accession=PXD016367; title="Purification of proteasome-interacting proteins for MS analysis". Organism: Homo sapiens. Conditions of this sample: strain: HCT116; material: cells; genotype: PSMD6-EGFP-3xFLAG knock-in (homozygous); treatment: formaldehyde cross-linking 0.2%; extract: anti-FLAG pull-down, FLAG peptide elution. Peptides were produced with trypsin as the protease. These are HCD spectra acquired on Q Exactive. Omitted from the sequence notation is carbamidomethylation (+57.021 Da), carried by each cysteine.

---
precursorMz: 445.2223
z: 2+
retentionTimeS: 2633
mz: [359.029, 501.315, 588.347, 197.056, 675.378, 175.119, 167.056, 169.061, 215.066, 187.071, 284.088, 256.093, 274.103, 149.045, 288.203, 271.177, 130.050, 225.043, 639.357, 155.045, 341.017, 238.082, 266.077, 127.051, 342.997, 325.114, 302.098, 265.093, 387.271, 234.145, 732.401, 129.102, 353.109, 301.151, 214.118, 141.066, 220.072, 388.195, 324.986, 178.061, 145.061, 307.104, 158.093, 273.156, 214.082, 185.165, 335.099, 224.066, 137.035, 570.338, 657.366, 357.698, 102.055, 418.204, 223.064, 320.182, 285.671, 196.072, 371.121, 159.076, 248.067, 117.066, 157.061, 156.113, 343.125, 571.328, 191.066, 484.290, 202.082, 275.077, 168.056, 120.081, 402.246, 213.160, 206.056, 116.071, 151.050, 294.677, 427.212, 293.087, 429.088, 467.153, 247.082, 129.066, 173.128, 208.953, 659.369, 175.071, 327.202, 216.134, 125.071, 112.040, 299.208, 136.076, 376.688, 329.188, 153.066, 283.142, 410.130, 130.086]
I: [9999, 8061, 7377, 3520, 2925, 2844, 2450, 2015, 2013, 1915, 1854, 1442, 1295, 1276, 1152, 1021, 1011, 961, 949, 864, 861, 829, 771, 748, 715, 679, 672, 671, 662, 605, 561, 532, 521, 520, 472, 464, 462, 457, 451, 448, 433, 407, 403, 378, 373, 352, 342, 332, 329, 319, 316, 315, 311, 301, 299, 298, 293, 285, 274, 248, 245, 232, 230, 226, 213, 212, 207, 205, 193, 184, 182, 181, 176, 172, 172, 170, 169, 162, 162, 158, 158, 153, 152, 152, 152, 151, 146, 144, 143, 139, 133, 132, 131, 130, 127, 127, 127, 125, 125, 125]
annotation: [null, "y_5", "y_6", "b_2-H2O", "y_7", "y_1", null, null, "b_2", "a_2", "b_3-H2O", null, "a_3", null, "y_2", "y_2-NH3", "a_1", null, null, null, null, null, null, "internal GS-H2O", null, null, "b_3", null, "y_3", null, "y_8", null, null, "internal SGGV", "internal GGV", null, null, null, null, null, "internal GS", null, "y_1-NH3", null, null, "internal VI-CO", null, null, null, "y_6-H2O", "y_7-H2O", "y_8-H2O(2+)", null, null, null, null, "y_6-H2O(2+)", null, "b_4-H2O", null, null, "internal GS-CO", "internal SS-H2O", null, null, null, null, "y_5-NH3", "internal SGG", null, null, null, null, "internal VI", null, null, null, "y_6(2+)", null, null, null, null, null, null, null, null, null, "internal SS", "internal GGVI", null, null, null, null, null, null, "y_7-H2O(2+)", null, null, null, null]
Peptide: [Acetyl]-DGSSGGVIR
Confidence in the match: probable, 85%
Modified residues: acetylation on the N-terminus
Chemical formula: C35H60N12O15
Mass error: -0.1 ppm
Matched intensity: 53%
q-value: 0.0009
Protein: Proteasome subunit beta type-6 (PSMB6, P28072)
Location: 201-209
Taxon: Homo sapiens
Order not shown by the fragments: none